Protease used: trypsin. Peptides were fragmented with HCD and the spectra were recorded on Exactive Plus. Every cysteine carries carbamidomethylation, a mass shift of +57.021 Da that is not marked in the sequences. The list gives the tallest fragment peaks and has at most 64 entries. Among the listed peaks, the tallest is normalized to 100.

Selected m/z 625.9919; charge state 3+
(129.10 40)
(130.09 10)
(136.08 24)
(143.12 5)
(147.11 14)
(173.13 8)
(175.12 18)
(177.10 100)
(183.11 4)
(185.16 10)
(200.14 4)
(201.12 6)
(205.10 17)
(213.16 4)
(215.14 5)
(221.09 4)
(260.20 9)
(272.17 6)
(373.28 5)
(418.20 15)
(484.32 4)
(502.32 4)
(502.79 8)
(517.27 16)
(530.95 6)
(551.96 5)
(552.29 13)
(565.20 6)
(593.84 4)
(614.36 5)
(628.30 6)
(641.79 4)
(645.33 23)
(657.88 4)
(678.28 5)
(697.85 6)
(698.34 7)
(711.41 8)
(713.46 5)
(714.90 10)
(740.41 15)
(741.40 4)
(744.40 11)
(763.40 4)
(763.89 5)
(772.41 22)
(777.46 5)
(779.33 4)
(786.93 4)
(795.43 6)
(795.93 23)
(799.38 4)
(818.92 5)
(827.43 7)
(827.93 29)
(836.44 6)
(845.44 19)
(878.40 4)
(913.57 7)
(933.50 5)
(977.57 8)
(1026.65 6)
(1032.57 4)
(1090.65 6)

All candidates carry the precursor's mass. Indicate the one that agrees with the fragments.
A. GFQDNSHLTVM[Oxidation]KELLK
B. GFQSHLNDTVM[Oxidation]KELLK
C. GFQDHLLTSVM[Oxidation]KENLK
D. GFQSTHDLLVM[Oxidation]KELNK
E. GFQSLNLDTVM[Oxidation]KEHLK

A (GFQDNSHLTVM[Oxidation]KELLK). For the b and y ions, the match counts are 13 for A, 9 for B, 6 for C, 4 for D and 5 for E.

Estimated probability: 99%
Labelled peaks: 177.10 -> a2, 129.10 -> y1-H2O, 827.93 -> y14-NH3 2+, 772.41 -> y13 2+, 205.10 -> b2, 740.41 -> y13-CH4SO 2+, 147.11 -> y1, 130.09 -> y1-NH3, 714.90 -> y12 2+, 260.20 -> y2, 977.57 -> y8, 173.13 -> internal TV-CO, 827.43 -> y14-H2O 2+, 913.57 -> y8-CH4SO, 1090.65 -> y9, 201.12 -> internal TV, 1026.65 -> y9-CH4SO, 836.44 -> y14 2+, 373.28 -> y3, 777.46 -> y6, 614.36 -> y10 2+, 763.89 -> y13-NH3 2+, 215.14 -> internal LT, 713.46 -> y6-CH4SO, 502.32 -> y4, 763.40 -> y13-H2O 2+, 657.88 -> y11 2+, 484.32 -> y4-H2O, 183.11 -> internal TV-H2O